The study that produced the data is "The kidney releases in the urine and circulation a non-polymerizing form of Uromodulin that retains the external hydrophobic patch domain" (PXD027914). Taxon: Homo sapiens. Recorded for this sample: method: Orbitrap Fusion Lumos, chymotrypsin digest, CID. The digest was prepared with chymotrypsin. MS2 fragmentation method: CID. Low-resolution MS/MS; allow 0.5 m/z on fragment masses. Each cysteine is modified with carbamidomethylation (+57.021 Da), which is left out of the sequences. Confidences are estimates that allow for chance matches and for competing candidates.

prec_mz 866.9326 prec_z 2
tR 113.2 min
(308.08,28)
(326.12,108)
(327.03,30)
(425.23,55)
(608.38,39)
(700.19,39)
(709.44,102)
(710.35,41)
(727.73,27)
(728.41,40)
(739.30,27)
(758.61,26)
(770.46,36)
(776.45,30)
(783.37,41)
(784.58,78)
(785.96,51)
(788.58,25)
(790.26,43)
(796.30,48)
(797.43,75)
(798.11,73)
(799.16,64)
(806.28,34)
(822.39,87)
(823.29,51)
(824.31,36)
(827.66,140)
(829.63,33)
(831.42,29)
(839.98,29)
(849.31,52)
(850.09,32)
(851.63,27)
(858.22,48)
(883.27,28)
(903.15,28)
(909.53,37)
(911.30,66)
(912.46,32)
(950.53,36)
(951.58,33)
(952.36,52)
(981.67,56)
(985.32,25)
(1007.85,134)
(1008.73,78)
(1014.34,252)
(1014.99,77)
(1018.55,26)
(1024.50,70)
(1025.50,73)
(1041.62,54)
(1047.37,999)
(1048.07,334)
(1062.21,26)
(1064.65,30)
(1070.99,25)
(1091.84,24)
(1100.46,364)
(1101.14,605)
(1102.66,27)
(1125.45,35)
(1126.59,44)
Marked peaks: 608.38 y6 | 709.44 y7 | 822.39 y8 | 950.53 y9 | 783.37 b7 | 911.30 b8 | 1024.50 b9 | 1125.45 b10 | 710.35 y7 isotope | 823.29 y8 isotope | 912.46 b8 isotope
Call: NQPDSQLQLTTGNGLF (confidence 0.90)
Mods: none
Theoretical neutral mass: 1731.8428 Da
Error: +4.5 ppm
Explained intensity: 11%
Bonds covered: 4 of 15
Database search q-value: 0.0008
Species: Homo sapiens